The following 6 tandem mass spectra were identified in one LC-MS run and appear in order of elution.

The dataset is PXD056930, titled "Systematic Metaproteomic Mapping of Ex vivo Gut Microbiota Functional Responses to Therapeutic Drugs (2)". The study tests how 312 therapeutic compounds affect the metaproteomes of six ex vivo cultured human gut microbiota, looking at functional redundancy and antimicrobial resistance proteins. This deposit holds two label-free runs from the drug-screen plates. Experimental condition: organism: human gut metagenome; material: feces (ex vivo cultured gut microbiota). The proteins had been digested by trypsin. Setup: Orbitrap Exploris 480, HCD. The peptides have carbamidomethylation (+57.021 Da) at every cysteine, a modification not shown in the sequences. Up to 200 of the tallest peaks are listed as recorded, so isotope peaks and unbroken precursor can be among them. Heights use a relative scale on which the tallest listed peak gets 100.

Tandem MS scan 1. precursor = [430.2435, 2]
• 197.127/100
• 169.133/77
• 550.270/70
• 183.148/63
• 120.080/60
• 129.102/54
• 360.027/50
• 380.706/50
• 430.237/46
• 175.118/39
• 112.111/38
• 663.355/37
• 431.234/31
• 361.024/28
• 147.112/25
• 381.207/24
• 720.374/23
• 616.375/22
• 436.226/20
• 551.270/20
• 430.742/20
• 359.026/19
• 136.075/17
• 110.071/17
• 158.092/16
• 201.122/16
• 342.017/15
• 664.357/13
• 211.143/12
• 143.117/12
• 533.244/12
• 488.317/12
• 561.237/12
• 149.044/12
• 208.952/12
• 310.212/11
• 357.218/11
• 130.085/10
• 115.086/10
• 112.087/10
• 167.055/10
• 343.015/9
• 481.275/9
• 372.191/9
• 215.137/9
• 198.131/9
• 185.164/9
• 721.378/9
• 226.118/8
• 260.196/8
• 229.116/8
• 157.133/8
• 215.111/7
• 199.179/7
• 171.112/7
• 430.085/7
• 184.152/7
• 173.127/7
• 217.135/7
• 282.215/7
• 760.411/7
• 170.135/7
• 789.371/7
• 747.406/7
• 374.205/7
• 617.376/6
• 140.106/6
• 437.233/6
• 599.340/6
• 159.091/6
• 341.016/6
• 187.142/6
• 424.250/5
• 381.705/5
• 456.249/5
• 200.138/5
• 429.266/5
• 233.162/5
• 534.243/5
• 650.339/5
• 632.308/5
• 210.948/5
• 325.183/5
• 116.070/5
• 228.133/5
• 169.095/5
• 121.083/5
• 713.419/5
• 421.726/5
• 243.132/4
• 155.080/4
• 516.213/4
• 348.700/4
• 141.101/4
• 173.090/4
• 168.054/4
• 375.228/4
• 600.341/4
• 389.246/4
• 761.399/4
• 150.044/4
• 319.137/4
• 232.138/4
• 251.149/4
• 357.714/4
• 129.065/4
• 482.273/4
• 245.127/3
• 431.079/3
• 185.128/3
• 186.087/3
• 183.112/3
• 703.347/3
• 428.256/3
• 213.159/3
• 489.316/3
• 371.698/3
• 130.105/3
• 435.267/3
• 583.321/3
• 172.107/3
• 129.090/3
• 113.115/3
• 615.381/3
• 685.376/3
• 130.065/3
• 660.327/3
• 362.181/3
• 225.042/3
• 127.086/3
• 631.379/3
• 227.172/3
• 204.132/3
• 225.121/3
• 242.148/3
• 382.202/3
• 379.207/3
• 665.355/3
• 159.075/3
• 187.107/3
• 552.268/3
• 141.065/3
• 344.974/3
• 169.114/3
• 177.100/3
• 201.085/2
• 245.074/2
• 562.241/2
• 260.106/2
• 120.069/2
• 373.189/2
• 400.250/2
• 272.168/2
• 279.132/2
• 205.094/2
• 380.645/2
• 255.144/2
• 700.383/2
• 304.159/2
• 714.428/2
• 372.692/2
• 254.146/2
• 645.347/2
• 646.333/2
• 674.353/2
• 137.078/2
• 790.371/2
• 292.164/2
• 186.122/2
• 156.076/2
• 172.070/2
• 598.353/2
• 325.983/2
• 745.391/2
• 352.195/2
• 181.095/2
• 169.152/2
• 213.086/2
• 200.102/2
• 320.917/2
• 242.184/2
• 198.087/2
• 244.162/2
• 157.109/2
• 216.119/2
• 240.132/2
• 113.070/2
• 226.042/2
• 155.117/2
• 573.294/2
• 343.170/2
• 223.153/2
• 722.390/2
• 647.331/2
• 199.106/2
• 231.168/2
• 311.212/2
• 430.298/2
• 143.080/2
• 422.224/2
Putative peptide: VPLNNFR, probability 0.95
Assignments: immonium R-NH3 112.087, immonium F 120.080, immonium F isotope 121.083, y1-H2O+ 157.109, y1-NH3+ 158.092, a2+ 169.133, a2+ isotope 170.135, y1+ 175.118, b2+ 197.127, b2+ isotope 198.131, a3+ 282.215, b3+ 310.212, b3+ isotope 311.212, int(PLN) 325.183, y6-NH3++ 372.191, y6-NH3++ isotope 372.692, y6++ 380.706, y6++ isotope 381.207, y6++ 2nd isotope 381.705, precursor-NH3++ 421.726, precursor-NH3++ isotope 422.224, b4+ 424.250, precursor++ 430.237, precursor++ isotope 430.742, y3+ 436.226, y3+ isotope 437.233, y4-NH3+ 533.244, y4-NH3+ isotope 534.243, y4+ 550.270, y4+ isotope 551.270, y4+ 2nd isotope 552.268, y5-NH3+ 646.333, y5-NH3+ isotope 647.331, y5+ 663.355, y5+ isotope 664.357, y5+ 2nd isotope 665.355, y6+ 760.411

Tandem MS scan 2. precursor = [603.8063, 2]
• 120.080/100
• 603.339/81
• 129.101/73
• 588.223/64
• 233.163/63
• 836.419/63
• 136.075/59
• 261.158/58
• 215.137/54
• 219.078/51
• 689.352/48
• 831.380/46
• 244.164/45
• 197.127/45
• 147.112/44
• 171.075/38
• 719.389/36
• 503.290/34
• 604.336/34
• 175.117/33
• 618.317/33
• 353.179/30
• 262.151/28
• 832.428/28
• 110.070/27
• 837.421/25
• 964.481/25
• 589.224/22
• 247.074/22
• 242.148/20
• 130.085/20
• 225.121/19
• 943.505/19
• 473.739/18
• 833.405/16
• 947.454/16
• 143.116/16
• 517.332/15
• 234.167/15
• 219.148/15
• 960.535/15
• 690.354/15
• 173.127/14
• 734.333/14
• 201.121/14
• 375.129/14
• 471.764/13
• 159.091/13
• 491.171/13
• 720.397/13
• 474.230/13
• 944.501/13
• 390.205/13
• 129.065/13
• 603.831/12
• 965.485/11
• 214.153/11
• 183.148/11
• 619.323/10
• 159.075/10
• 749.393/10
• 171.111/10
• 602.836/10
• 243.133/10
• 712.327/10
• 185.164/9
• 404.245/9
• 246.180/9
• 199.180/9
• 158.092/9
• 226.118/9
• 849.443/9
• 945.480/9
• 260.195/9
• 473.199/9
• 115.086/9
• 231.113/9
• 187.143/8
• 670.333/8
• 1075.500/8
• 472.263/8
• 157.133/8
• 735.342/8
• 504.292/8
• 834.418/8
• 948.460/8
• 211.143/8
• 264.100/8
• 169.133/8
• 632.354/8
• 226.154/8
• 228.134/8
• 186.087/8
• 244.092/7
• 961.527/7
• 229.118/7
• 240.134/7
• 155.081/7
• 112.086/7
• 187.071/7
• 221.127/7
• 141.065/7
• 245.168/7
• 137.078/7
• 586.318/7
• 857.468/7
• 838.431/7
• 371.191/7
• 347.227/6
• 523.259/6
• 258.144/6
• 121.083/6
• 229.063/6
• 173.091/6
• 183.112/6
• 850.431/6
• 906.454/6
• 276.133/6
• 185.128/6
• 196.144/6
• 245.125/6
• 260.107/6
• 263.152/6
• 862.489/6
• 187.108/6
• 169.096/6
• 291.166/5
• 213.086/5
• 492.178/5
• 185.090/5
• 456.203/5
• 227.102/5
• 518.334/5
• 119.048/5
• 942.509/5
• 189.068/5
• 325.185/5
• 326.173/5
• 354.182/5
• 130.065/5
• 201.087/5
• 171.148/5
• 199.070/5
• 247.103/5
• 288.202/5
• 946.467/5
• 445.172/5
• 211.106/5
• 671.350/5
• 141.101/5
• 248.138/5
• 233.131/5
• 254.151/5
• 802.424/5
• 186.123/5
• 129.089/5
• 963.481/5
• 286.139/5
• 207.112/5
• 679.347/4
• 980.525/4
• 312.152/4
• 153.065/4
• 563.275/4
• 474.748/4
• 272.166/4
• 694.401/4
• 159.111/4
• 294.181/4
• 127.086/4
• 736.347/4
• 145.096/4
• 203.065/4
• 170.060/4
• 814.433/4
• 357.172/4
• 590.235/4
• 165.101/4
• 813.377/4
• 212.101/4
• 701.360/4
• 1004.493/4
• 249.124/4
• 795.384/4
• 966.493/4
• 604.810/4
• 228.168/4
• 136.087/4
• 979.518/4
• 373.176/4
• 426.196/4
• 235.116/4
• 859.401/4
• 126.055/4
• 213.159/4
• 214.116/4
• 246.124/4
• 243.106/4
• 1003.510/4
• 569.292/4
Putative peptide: ELQFADLQSR, probability 0.99
Assignments: immonium R-NH3 112.086, immonium F 120.080, immonium F isotope 121.083, y1-NH3+ 158.092, y1+ 175.117, a2+ 215.137, b2-H2O+ 225.121, b2+ 243.133, y2-NH3+ 245.125, y2+ 262.151, y2+ isotope 263.152, b3-H2O+ 353.179, b3-H2O+ isotope 354.182, int(DLQ) 357.172, b3+ 371.191, y3-NH3+ 373.176, y3+ 390.205, y8-H2O++ 473.739, y8-NH3++ 474.230, y4+ 503.290, y4+ isotope 504.292, y5+ 618.317, y5+ isotope 619.323, y6-H2O+ 671.350, y6+ 689.352, y6+ isotope 690.354, y7+ 836.419, y7+ isotope 837.421, y7+ 2nd isotope 838.431, y8-H2O+ 946.467, y8-NH3+ 947.454, y8-NH3+ isotope 948.460, y8+ 964.481, y8+ isotope 965.485, y8+ 2nd isotope 966.493

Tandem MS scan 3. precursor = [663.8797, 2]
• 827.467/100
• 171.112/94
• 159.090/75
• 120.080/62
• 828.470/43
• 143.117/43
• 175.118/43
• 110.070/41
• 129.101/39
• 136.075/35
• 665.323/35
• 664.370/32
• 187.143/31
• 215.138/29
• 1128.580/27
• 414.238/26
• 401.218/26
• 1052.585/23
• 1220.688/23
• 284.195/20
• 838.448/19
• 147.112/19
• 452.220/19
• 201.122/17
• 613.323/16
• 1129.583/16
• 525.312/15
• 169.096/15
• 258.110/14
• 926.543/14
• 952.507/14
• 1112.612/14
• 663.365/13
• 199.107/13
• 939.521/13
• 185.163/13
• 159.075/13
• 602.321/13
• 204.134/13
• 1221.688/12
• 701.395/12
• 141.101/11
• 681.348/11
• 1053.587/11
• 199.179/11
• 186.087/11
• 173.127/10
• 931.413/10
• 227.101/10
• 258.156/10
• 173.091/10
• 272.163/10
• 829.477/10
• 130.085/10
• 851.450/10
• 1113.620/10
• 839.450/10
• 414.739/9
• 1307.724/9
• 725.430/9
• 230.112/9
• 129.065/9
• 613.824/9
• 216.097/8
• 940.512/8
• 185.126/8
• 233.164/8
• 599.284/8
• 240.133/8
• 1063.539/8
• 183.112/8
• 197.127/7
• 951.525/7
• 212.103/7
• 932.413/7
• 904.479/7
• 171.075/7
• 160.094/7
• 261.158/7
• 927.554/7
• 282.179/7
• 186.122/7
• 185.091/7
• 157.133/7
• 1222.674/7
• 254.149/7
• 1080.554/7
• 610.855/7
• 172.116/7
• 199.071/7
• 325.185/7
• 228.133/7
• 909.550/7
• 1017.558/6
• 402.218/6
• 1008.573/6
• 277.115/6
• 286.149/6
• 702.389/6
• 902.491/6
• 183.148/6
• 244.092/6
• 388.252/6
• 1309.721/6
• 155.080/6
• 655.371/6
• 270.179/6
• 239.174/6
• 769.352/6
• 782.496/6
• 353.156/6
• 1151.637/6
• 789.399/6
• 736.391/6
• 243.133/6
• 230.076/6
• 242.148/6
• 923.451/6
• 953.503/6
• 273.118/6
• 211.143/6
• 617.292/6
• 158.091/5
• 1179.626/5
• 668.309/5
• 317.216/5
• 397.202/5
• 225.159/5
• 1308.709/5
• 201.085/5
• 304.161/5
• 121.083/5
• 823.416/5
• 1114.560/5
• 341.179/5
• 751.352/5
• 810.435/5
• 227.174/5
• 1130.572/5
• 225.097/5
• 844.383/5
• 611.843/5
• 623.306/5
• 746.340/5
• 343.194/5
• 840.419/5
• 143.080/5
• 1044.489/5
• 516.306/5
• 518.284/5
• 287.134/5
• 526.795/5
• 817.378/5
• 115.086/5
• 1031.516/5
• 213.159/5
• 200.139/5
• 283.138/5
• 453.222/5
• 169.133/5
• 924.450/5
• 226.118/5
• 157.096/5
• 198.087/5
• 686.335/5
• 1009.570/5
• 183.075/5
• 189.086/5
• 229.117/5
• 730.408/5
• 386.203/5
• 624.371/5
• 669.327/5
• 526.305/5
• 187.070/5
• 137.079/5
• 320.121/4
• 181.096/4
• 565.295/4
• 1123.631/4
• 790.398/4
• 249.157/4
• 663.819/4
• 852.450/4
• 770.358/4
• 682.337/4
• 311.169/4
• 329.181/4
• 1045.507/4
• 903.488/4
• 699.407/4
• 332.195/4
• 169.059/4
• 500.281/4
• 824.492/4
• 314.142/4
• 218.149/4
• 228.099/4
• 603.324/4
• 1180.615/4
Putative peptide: TLWVPALKQDR, probability 0.95
Assignments: y1-NH3+ 158.091, immonium W 159.090, immonium W isotope 160.094, y1+ 175.118, a2+ 187.143, b2-H2O+ 197.127, b2+ 215.138, y2-NH3+ 273.118, int(PAL) 282.179, b3+ 401.218, b3+ isotope 402.218, y7++ 414.238, y7++ isotope 414.739, b4+ 500.281, y7-NH3+ 810.435, y7+ 827.467, y7+ isotope 828.470, y7+ 2nd isotope 829.477, b8+ 909.550, y8+ 926.543, y8+ isotope 927.554, y9+ 1112.612, y9+ isotope 1113.620
Likely interfering peptide: HSQVFSTAEDNQSAVTIHVLQGER, charge 4, m/z 664.08; its peaks: b2+ 225.097, y2+ 304.161, b3+ 353.156, b4+ 452.220, y5+ 602.321, y7+ 838.448, y8+ 951.525, y9+ 1052.585, y11+ 1222.674, y12+ 1309.721

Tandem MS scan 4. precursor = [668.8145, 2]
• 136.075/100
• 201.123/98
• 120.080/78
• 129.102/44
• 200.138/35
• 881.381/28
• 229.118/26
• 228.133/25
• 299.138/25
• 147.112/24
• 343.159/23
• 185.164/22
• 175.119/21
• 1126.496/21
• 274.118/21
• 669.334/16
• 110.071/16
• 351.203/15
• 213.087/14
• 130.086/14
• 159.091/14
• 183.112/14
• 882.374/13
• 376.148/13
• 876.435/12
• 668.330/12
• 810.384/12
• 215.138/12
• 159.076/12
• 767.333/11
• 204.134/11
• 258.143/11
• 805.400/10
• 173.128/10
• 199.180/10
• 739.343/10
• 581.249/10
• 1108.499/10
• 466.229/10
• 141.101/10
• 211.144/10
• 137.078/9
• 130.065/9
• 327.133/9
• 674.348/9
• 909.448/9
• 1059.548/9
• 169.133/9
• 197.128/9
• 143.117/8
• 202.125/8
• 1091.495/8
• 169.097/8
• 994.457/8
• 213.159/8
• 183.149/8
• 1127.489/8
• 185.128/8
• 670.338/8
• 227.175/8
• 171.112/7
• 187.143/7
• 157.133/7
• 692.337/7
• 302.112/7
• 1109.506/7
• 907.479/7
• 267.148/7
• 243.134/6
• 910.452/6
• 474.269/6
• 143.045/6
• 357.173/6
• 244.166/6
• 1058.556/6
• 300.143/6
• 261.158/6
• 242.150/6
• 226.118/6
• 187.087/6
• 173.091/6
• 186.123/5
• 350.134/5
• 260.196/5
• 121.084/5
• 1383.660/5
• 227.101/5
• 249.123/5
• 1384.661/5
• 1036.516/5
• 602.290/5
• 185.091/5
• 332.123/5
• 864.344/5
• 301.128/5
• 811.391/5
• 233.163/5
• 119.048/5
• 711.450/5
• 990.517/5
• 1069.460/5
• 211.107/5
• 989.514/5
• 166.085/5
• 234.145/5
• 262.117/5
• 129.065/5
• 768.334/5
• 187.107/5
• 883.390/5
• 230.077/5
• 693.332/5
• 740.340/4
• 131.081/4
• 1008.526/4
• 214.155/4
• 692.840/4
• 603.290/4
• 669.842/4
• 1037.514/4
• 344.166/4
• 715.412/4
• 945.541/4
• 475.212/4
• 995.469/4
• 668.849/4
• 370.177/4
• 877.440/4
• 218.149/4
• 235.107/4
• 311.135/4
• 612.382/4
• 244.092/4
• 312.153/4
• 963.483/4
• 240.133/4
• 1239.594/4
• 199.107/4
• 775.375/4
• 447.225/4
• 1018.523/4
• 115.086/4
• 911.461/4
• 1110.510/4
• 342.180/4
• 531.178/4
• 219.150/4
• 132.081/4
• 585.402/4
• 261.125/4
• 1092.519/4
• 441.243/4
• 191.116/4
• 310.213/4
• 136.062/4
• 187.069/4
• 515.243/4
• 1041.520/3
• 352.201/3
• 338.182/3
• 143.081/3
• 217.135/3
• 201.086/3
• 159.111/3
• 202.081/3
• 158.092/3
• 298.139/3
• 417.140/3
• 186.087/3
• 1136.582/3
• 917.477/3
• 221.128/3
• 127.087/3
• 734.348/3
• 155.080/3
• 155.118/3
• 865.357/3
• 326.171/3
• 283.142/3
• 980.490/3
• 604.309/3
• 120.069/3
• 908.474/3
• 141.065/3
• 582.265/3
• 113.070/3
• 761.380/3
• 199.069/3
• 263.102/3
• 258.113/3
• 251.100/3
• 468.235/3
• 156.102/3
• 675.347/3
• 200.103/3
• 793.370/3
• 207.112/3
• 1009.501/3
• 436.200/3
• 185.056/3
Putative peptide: DININWDDFGK, probability 0.99
Assignments: immonium F 120.080, immonium F isotope 121.084, y1-H2O+ 129.102, y1-NH3+ 130.086, y1+ 147.112, immonium W 159.091, y2-H2O+ 186.123, y2-NH3+ 187.107, a2+ 201.123, a2+ isotope 202.125, y2+ 204.134, b2-H2O+ 211.107, b2+ 229.118, b3+ 343.159, y3+ 351.203, int(WDD) 417.140, y4+ 466.229, int(NWDD) 531.178, y5+ 581.249, y10-H2O++ 602.290, b6-NH3+ 739.343, b6-NH3+ isotope 740.340, y6+ 767.333, y6+ isotope 768.334, y7-NH3+ 864.344, y7+ 881.381, y8+ 994.457, y9+ 1108.499, y9+ isotope 1109.506, y9+ 2nd isotope 1110.510

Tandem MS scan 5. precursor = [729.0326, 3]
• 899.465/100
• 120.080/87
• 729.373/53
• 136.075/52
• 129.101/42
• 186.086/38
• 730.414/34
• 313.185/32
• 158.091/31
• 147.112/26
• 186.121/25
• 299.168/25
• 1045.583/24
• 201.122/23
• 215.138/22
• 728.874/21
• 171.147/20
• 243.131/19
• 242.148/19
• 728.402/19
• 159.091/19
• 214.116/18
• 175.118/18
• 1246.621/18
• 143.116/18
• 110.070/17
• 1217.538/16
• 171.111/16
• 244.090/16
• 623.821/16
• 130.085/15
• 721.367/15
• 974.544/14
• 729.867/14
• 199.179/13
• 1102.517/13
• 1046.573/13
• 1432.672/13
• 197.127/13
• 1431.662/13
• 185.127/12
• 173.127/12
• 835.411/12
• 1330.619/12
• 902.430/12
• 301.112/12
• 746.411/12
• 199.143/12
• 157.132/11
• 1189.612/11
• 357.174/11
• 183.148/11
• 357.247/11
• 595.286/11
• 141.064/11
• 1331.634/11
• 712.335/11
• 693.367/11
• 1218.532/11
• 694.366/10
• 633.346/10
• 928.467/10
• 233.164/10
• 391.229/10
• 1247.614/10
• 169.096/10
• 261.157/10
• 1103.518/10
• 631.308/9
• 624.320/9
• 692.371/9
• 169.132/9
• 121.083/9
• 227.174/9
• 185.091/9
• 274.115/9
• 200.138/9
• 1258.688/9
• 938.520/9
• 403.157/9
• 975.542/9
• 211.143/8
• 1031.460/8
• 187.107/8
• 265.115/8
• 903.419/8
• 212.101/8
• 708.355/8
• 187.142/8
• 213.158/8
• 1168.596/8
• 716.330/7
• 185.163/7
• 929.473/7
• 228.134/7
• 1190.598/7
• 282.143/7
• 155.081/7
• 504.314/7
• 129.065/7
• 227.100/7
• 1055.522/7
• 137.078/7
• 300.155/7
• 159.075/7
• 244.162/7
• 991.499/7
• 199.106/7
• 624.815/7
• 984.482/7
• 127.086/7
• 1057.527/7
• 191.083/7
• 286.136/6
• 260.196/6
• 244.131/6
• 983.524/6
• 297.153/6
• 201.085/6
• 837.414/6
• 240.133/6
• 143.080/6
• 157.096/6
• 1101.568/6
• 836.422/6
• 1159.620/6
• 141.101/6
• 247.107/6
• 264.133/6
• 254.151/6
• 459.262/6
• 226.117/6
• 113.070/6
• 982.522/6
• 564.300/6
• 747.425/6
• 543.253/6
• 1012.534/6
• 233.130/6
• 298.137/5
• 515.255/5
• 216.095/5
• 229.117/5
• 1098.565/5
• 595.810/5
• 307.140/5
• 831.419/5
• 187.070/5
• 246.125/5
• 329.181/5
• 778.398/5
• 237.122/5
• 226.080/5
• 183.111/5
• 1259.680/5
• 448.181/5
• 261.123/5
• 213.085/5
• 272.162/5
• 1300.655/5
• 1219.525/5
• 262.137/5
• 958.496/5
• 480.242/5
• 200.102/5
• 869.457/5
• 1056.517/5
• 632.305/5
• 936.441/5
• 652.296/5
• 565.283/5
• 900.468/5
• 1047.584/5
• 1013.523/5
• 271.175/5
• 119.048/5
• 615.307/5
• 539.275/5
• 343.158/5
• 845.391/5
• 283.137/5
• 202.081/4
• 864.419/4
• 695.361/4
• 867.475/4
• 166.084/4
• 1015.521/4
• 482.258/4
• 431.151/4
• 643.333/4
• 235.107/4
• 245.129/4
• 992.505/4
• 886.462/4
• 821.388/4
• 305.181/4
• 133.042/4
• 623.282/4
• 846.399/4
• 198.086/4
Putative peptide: NALLENVTLDAEGHIDFADK, probability 0.99
Assignments: immonium H 110.070, immonium F 120.080, immonium F isotope 121.083, y1-H2O+ 129.101, y1-NH3+ 130.085, y1+ 147.112, a2+ 158.091, b2+ 186.086, y2-H2O+ 244.131, y2+ 262.137, a3+ 271.175, b3-NH3+ 282.143, y5++ 298.137, b3+ 299.168, int(LDA) 300.155, int(ENV) 343.158, int(LEN) 357.174, y4+ 480.242, y10-NH3++ 543.253, y6+ 708.355, y13++ 716.330, y8+ 902.430, y18-H2O++ 991.499, y9+ 1031.460, y10+ 1102.517, y10+ isotope 1103.518, y11+ 1217.538, y11+ isotope 1218.532, y12+ 1330.619, y13+ 1431.662, y13+ isotope 1432.672

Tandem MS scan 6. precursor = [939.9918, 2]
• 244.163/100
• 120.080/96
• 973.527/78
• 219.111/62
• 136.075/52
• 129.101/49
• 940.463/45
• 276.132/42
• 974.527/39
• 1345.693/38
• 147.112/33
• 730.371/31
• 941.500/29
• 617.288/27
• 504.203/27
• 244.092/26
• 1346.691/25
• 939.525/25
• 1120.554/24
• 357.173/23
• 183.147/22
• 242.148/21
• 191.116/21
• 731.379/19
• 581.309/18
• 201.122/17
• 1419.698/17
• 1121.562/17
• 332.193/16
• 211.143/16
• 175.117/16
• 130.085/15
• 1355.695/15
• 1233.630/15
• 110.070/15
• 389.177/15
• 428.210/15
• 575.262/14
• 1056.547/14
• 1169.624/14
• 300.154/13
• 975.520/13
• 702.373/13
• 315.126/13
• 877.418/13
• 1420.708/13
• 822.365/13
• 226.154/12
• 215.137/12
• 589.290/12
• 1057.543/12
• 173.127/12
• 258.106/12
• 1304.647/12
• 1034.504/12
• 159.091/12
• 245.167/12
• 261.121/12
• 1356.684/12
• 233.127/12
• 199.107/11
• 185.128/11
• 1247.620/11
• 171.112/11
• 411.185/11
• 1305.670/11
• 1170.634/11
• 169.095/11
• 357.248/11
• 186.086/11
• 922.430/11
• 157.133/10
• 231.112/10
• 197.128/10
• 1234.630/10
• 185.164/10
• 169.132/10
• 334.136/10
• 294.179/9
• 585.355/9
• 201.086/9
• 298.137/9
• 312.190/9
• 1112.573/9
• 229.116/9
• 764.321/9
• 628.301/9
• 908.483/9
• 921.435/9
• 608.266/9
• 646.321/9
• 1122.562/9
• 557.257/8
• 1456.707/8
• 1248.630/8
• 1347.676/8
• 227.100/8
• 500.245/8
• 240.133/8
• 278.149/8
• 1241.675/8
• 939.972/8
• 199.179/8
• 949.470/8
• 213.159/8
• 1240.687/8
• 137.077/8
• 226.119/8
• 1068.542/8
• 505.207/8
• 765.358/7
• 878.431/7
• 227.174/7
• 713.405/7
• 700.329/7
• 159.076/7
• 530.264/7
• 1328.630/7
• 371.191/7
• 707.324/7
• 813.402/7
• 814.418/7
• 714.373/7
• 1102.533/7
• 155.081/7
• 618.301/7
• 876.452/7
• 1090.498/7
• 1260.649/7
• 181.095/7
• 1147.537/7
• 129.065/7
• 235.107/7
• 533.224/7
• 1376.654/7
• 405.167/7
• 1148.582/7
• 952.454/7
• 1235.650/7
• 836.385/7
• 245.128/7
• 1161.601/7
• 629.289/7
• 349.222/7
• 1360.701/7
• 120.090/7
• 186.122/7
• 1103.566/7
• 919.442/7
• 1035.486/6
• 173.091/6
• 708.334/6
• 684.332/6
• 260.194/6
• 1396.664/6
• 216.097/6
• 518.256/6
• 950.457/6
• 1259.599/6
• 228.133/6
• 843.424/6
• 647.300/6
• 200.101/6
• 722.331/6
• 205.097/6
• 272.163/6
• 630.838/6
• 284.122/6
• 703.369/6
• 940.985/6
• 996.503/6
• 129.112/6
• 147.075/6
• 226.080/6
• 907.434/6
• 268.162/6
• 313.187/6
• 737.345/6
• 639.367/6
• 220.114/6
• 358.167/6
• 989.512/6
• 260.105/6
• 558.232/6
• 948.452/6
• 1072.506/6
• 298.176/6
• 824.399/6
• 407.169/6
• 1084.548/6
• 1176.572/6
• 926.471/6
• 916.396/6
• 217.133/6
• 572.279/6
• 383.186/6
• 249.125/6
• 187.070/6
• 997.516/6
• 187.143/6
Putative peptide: FAIQDALM(ox)PYQDLLPK, probability 0.99
Assignments: immonium F 120.080, y1-H2O+ 129.101, y1-NH3+ 130.085, immonium Y 136.075, immonium Y isotope 137.077, y1+ 147.112, a2+ 191.116, b2+ 219.111, b2+ isotope 220.114, y2-H2O+ 226.154, y2+ 244.163, y2+ isotope 245.167, int(DAL) 300.154, int(AIQ) 313.187, int(QDA) 315.126, b3+ 332.193, int(IQD) 357.173, y3+ 357.248, int(PYQ) 389.177, int(AIQD) 428.210, int(PYQD) 504.203, int(PYQD) isotope 505.207, b5-H2O+ 557.257, y5+ 585.355, int(PYQDL) 617.288, b6-H2O+ 628.301, b6-NH3+ 629.289, b6+ 646.321, y6+ 713.405, int(PYQDLL) 730.371, int(PYQDLL) isotope 731.379, precursor++ 939.972, y8+ 973.527, y8+ isotope 974.527, y9-H2O+ 1102.533, y9+ 1120.554, y9+ isotope 1121.562, y9+ 2nd isotope 1122.562, y10+ 1233.630, y10+ isotope 1234.630, y11-CH4SO+ 1240.687, y12+ 1419.698, y12+ isotope 1420.708